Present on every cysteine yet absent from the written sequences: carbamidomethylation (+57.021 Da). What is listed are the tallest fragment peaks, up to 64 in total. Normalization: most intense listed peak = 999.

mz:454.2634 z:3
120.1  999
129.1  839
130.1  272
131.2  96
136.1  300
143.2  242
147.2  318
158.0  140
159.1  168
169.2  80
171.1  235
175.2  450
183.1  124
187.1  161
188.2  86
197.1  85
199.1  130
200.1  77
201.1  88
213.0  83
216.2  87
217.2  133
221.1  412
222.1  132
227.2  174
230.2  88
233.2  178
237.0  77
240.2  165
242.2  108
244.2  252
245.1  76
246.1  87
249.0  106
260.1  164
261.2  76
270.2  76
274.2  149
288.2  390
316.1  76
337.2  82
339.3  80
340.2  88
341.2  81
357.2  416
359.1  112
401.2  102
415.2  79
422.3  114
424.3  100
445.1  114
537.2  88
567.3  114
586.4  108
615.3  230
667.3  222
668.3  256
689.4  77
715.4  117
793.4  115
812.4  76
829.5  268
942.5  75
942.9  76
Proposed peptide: LGTFLNETKPLK 0.99
Theoretical neutral mass: 1359.7762 Da | Precursor error: -5.7 ppm | Share of listed intensity explained: 41% | Bonds covered: 8 of 11 | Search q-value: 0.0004 | Source protein: Uncharacterized protein (AB1Y20_012226, A0AB34INH2) | Taxon: Prymnesium parvum | Order not shown by the fragments: L1-G2, T3-F4, T8-K9
Fragment assignments: immonium F (120.1), y(1)-H2O (129.1), y(3) (357.2), y(1) (147.2), y(7) (829.5), a(3) (244.2), a(2) (143.2), b(2) (171.1), y(2) (260.1), y(6) (715.4), y(5) (586.4), y(2)-H2O (242.2), b(4)-H2O (401.2), y(3)-NH3 (340.2), y(3)-H2O (339.3), y(7)(2+) (415.2), y(7)-NH3 (812.4), y(8) (942.5)

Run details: Source organism: Prymnesium parvum. Proteins were cut into peptides with trypsin. Acquisition: HCD on Orbitrap Fusion. Fragment masses are of low resolution, good to about 0.5 m/z.